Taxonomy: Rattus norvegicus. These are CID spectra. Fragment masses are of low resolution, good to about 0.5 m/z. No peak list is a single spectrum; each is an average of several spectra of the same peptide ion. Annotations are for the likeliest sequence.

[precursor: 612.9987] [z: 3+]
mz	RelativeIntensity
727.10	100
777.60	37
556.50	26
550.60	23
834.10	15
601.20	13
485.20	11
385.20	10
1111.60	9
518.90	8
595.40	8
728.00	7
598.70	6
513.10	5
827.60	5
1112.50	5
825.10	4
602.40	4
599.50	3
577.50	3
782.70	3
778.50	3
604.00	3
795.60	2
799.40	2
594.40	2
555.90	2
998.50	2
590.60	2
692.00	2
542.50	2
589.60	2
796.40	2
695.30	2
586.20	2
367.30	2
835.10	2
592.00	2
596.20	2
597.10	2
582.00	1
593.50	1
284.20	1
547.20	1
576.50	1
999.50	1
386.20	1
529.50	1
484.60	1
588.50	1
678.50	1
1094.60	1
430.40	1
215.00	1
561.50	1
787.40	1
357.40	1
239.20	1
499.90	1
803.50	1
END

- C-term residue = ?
  Arginine, symbol R.

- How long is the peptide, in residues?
  18 residues long.

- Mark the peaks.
  727.10 y14++, 485.20 y14+++, 777.60 y15++ +T, 518.90 y15+++, 834.10 y16++ +L, 556.50 y16+++, 385.20 b4+, 825.10 y16-H2O++, 577.50 b12-H2O++, 550.60 b11++ or y16-H2O+++, 386.20 b4+ M+1

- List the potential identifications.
  1) GLLTPESDVSTAHVLAAR 0.99